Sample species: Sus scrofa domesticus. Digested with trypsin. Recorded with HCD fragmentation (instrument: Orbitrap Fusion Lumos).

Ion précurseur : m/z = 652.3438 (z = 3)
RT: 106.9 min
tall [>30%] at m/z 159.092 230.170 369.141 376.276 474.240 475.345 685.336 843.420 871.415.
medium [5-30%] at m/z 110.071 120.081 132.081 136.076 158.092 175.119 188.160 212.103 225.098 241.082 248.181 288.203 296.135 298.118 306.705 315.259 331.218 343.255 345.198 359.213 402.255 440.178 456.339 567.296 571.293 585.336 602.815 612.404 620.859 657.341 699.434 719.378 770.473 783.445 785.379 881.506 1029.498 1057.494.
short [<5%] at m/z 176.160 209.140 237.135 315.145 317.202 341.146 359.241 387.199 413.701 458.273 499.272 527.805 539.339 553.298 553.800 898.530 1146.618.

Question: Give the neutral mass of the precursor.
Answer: The expression (m/z − 1.00728) × 3 evaluates to 1954.010 Da.

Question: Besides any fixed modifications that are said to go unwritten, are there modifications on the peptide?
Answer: Yes - a TMT 6/10/11-plex tag on the N-terminus and a TMT 6/10/11-plex tag on K12.

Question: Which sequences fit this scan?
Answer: [+229.1629]-EDPNWWQASHVK[+229.1629]
Confidence: 99%

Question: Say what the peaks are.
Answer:
m/z 159.092: imm(W)
m/z 474.240: b2
m/z 685.336: b4
m/z 376.276: y1
m/z 230.170: cleaved tag
m/z 475.345: y2
m/z 843.420: a5
m/z 871.415: b5
m/z 110.071: imm(H)
m/z 770.473: y5
m/z 699.434: y4
m/z 612.404: y3
m/z 657.341: a4
m/z 359.213: b1
m/z 306.705: y3++
m/z 225.098: int. SH
m/z 881.506: y6-NH3
m/z 571.293: b3
m/z 1057.494: b6
m/z 331.218: a1
m/z 212.103: int. PN
m/z 296.135: int. ASH
m/z 1029.498: a6
m/z 209.140: int. HV-CO
m/z 898.530: y6
m/z 315.145: int. WQ
m/z 237.135: int. HV

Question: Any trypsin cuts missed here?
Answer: It has none.